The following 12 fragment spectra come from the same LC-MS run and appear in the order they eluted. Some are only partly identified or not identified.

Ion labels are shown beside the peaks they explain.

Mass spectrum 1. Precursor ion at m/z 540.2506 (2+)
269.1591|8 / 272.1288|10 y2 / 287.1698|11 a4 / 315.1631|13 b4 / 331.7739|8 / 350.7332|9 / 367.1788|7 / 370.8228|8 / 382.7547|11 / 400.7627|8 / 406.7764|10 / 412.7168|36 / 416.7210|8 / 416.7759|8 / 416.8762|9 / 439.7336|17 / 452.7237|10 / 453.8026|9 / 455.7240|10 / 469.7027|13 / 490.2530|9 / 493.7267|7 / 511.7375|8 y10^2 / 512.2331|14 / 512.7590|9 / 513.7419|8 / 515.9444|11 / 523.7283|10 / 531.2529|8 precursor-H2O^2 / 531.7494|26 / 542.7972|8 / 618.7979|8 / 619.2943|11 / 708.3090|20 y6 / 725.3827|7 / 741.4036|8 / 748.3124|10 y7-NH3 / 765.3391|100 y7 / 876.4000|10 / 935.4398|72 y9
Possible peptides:
#1 GSGIGNANHN[Ammonia-loss]R (less likely)
#2 GSGIGNAN[Ammonia-loss]HNR (less likely)
#3 GSGIGN[Ammonia-loss]ANHNR (less likely)
The doubt is over which residue is modified.
Measured neutral mass: 1078.487 Da

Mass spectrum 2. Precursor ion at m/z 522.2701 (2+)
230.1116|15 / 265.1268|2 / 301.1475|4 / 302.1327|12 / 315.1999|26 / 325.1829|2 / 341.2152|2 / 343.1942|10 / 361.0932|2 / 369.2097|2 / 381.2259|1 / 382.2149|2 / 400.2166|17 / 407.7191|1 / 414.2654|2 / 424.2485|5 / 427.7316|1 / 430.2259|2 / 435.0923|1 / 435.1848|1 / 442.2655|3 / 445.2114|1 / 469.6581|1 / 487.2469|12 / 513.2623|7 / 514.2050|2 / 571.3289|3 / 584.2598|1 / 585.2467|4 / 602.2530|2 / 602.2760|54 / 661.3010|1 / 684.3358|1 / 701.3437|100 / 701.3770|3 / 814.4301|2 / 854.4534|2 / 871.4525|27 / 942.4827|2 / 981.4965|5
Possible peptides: no reliable match
Measured neutral mass: 1042.526 Da

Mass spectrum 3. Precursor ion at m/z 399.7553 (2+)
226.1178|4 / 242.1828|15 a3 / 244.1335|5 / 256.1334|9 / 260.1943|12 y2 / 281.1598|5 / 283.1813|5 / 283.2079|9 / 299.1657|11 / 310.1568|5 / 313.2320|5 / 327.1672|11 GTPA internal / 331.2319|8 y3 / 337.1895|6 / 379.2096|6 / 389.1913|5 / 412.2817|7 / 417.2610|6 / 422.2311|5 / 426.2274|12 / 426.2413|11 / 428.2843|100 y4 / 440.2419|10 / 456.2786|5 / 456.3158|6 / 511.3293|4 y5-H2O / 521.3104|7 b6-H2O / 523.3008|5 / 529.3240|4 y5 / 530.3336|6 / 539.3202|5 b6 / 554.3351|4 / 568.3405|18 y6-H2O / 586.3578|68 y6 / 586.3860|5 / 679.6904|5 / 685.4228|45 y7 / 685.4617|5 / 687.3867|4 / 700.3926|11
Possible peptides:
#1 IVGTPAIK (almost certain)
Modified residues: none | Measured neutral mass: 797.496 Da | Specificity: one end was not made by the enzyme

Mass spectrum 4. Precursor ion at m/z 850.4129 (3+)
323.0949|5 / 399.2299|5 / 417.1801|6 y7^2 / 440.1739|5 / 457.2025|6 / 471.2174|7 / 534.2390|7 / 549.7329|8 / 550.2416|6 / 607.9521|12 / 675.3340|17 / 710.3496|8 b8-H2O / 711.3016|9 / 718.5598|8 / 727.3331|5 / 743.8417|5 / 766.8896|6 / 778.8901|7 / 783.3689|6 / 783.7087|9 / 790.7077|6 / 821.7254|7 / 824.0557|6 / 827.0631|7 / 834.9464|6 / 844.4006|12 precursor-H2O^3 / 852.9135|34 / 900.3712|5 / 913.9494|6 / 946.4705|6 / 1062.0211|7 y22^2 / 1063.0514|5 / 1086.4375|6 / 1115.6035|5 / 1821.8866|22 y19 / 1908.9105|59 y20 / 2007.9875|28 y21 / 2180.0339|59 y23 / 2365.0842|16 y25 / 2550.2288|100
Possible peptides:
#1 AIGQGDVSPVAGASAAVHGAPTDRTDE (about even)
Measured neutral mass: 2548.217 Da

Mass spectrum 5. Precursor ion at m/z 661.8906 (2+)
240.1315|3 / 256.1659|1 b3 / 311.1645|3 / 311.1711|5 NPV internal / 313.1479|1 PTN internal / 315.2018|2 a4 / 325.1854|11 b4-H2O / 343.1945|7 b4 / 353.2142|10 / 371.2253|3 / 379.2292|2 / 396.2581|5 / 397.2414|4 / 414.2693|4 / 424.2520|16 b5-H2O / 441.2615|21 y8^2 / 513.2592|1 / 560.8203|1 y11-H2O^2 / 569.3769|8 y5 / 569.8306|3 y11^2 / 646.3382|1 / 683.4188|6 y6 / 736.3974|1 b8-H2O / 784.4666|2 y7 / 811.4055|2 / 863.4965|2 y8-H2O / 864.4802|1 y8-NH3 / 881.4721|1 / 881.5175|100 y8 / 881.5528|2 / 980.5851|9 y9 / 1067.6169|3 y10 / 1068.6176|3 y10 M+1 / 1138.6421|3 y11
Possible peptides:
#1 LAASVPTNPVVVR (almost certain)
Modified residues: none | Measured neutral mass: 1321.767 Da | Specificity: one end was not made by the enzyme

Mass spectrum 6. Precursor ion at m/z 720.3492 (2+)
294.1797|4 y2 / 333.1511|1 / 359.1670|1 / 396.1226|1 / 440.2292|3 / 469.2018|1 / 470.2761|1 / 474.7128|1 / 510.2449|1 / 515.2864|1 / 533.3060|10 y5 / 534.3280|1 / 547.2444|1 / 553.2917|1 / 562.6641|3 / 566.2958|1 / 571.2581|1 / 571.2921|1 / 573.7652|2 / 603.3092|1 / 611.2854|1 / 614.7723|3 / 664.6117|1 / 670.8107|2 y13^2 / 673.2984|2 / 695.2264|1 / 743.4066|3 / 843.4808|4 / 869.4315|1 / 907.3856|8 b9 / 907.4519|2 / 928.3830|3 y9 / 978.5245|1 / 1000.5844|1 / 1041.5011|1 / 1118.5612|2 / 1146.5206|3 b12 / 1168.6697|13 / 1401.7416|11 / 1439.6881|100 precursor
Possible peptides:
#1 VLADIAGNDPAAFK + a potassium ion in place of a proton (+37.956 Da) (site open) (about even)
Measured neutral mass: 1438.684 Da

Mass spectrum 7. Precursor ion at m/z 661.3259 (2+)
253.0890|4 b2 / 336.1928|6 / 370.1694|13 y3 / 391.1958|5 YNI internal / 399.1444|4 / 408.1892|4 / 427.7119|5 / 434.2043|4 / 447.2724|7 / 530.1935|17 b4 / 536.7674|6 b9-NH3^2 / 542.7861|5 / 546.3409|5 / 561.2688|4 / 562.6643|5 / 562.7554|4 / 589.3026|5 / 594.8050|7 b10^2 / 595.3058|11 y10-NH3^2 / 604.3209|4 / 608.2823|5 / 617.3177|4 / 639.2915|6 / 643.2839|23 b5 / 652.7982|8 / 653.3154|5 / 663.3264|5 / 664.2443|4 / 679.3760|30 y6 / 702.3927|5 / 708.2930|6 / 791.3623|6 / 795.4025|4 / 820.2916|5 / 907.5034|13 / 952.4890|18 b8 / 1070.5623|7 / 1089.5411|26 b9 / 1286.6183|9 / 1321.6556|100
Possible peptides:
#1 DHYNIPLVHVD (almost certain)
Modified residues: none | Measured neutral mass: 1320.637 Da | Specificity: one end was not made by the enzyme

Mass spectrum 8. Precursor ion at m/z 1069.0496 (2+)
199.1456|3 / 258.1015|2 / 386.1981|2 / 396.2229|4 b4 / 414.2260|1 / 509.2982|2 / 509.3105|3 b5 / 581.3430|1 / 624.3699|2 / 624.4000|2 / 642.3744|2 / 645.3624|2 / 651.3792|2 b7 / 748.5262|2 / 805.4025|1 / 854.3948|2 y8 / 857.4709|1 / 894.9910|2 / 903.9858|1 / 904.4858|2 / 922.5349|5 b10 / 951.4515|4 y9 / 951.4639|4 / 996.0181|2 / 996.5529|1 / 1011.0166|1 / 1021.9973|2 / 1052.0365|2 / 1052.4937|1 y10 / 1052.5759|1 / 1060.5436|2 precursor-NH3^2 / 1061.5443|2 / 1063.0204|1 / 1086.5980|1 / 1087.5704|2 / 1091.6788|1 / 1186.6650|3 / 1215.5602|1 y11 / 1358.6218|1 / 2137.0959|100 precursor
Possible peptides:
#1 PQAVIAATGLYTPPHSISNAE (highly likely)
Modified residues: none | Measured neutral mass: 2136.085 Da | Specificity: one end was not made by the enzyme

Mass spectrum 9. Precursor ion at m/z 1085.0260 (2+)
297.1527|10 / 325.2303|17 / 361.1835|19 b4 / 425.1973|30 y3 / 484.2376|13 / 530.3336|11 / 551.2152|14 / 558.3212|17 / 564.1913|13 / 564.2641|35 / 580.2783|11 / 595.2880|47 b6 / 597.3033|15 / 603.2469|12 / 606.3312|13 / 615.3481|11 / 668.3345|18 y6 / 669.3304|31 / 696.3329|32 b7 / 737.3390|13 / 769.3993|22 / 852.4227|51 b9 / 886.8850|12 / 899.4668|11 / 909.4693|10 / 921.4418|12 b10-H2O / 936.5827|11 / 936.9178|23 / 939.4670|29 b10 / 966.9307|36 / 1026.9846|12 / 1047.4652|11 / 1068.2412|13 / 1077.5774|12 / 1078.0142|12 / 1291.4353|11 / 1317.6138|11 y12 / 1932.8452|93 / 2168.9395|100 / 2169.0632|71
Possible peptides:
#1 AFAAAYTGVSYAQTVATAYDK (more likely than not)
Measured neutral mass: 2168.037 Da

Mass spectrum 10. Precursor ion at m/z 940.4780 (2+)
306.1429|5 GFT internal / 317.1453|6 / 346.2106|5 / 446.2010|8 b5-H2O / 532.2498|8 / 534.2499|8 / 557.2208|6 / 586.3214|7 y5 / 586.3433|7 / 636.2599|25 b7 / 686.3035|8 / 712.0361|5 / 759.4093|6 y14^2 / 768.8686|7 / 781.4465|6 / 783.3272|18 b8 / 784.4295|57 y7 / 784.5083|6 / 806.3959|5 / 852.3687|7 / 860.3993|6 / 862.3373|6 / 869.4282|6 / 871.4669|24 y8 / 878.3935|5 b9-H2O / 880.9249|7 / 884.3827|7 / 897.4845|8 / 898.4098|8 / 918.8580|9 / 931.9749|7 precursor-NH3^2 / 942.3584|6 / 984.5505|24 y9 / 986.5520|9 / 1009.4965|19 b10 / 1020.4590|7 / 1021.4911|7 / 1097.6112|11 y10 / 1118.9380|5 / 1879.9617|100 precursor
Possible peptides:
#1 SAGFTGDFILSPTPVTNR (highly likely)
Modified residues: none | Measured neutral mass: 1878.941 Da | Specificity: one end was not made by the enzyme

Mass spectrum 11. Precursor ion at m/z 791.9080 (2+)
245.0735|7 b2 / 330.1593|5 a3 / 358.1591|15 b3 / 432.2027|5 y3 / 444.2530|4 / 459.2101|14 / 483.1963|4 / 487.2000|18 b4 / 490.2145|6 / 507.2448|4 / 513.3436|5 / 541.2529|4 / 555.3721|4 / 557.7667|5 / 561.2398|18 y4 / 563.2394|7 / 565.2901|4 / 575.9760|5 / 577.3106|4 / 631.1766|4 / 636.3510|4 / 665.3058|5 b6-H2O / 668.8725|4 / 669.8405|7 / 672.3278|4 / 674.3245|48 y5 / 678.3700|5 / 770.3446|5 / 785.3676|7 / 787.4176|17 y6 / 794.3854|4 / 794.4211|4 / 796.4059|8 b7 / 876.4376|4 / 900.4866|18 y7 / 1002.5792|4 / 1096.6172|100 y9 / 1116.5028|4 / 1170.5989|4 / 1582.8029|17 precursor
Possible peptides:
#1 EDLEPVLLIEC[Carbamidomethyl]PR (almost certain)
Modified residues: carbamidomethylation on C11 | Measured neutral mass: 1581.801 Da | Specificity: one end was not made by the enzyme

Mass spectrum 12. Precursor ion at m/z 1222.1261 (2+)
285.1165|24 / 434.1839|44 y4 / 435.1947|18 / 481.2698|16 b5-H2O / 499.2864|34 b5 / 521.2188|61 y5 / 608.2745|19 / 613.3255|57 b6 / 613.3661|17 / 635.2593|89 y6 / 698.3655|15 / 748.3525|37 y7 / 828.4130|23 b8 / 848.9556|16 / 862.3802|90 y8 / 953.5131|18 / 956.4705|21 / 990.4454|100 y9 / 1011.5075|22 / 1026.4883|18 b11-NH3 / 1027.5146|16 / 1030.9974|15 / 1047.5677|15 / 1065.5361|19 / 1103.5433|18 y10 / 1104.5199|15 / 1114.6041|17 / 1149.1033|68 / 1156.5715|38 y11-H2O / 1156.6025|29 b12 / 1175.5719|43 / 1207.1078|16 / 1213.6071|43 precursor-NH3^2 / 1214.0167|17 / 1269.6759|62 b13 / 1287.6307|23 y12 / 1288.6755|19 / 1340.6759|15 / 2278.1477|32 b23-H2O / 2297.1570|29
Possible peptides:
#1 ALNSINTNSGALIALQNLNSTNAE (almost certain)
Modified residues: none | Measured neutral mass: 2442.238 Da | Specificity: one end was not made by the enzyme

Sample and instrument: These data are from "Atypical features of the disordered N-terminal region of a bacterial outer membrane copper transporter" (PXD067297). The biological source of the sample is Caulobacter vibrioides NA1000. Sample details: strain: NA1000; medium: PYE. Cleavage enzyme: trypsin. Note that the instrument was timsTOF Pro.